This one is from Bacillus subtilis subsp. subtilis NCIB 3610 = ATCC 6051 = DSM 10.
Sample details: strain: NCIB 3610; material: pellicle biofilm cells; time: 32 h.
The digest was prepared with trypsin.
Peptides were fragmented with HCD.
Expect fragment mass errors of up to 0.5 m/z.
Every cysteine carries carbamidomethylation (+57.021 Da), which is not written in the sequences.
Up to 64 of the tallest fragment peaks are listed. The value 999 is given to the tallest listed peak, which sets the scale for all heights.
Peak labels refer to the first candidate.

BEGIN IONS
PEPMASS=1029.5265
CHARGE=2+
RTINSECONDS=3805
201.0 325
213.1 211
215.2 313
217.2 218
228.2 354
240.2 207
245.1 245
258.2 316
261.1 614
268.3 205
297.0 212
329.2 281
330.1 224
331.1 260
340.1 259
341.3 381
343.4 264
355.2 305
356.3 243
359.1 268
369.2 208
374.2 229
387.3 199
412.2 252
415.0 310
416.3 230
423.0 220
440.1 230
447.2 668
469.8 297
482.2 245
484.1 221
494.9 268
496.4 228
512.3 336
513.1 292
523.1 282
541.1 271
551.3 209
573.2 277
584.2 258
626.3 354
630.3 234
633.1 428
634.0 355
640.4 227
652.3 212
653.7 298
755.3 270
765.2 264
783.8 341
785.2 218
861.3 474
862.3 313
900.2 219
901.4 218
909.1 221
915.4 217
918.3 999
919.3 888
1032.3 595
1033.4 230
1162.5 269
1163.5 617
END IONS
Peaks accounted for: 215.2 [b2] | 261.1 [y2] | 359.1 [a4] | 369.2 [b4-18] | 387.3 [b4] | 447.2 [y4] | 523.1 [b6-18] | 541.1 [b6] | 626.3 [a7] | 633.1 [y5] | 755.3 [a8] | 861.3 [y7] | 862.3 [y7 isotope] | 918.3 [y8] | 1162.5 [y10]
Candidate sequences: {"ITGDGPIELMIGPMWSVNK": "very strong"}
PTMs: none
Formula: C92H148N22O27S2
Calculated mass: 2057.0326 Da
Mass error: +2.9 ppm
Share of listed intensity explained: 30%
Bonds covered: 9 of 18
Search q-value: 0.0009
Protein's organism: Bacillus subtilis
Observed mass: 2057.038 Da
Stretches of unproven order: I1-T2, G3-D4, G5-P6, I7-L9, M10-I11, P13-M14, S16-V17, N18-K19